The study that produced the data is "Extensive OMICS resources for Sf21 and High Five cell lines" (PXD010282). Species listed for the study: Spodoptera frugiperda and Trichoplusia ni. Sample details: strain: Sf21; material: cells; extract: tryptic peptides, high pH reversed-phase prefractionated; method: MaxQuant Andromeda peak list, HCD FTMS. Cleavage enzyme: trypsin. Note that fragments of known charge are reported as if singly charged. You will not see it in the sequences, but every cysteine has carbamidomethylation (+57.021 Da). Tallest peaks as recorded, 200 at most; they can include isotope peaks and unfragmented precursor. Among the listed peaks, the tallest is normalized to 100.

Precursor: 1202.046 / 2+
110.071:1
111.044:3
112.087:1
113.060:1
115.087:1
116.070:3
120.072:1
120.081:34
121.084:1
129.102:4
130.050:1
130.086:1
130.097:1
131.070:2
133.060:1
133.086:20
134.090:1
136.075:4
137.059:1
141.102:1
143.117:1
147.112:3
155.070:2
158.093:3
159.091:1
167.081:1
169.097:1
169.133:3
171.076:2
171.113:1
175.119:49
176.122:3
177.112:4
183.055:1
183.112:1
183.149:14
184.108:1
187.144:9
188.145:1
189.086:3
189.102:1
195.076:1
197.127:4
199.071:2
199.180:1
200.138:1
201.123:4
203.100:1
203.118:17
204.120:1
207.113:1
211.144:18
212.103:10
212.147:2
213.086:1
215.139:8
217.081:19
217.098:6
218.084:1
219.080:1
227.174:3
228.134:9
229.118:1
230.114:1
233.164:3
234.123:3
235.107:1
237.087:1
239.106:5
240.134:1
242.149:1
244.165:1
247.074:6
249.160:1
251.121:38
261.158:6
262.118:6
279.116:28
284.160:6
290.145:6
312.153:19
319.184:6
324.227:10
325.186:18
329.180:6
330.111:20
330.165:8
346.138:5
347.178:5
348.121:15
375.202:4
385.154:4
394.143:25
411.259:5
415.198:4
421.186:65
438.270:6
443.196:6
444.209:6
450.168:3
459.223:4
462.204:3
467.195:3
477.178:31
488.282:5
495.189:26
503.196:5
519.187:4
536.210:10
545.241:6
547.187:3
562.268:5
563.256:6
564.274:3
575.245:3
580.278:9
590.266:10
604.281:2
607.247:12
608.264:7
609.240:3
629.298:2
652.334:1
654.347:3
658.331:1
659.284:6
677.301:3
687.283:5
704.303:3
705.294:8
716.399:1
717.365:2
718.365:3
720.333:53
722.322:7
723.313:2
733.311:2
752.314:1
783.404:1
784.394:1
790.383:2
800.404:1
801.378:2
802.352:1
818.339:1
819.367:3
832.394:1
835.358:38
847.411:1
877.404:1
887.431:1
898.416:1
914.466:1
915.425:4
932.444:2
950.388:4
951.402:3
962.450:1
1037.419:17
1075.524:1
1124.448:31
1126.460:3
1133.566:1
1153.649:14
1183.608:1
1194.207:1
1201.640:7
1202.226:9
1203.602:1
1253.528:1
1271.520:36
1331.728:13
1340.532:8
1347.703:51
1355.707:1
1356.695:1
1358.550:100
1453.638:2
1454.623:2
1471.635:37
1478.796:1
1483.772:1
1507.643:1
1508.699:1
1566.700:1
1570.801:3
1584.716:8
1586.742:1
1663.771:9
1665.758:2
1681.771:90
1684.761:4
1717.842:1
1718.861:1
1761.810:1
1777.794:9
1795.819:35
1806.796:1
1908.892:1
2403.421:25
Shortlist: {"FMDTINPLLSFSSDDIADMDR": "99%"}
Mods: none
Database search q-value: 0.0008
Stretches of unproven order: F1-M2
Marked peaks: y1 (175.119); y2 (290.145); y3 (421.186); y4 (536.210); y5 (607.247); y6 (720.333); y7 (835.358); y8 (950.388); y9 (1037.419); y10 (1124.448); y11 (1271.520); y12 (1358.550); y13 (1471.635); y14 (1584.716); y15 (1681.771); y16 (1795.819); y16^2 (898.416); y17 (1908.892); b2 (279.116); b3 (394.143); b4 (495.189); b6 (722.322); b7 (819.367); b8 (932.444); y1-17 (158.093); y4-17 (519.187); y7-17 (818.339); y12-18 (1340.532); y14-18 (1566.700); y15-18 (1663.771); y16-18 (1777.794); b4-18 (477.178); b5-18 (590.266); b6-18 (704.303); b6-17 (705.294); b8-17 (915.425); b15-18 (1665.758); a2 (251.121); a4 (467.195); LS-18 internal (183.112); PL-28 internal (183.149); NP-28 internal (184.108); TI-28 internal (187.144); DT-28 internal (189.086); TI-18 internal (197.127); DT-18 internal (199.071); LL-28 internal (199.180); IN-28 internal (200.138); LS internal (201.123); SF-28 internal (207.113); PL internal (211.144); NP internal (212.103); TI internal (215.139); DT internal (217.081); SF-18 internal (217.098); MD-28 internal (219.080); LL internal (227.174); IN internal (228.134); DI internal (229.118); SF internal (235.107); MD internal (247.074); DTI-18 internal (312.153); PLL internal (324.227); INP internal (325.186); TIN internal (329.180); MDT-18 internal (330.111); DTI internal (330.165); MDT internal (348.121); PLLS internal (411.259); INPL internal (438.270); DTIN internal (444.209); imm R-17 (112.087); imm F (120.081); imm F iso1 (121.084); y1 iso1 (176.122); TI-28 internal iso1 (188.145); PL internal iso1 (212.147); DT internal iso1 (218.084)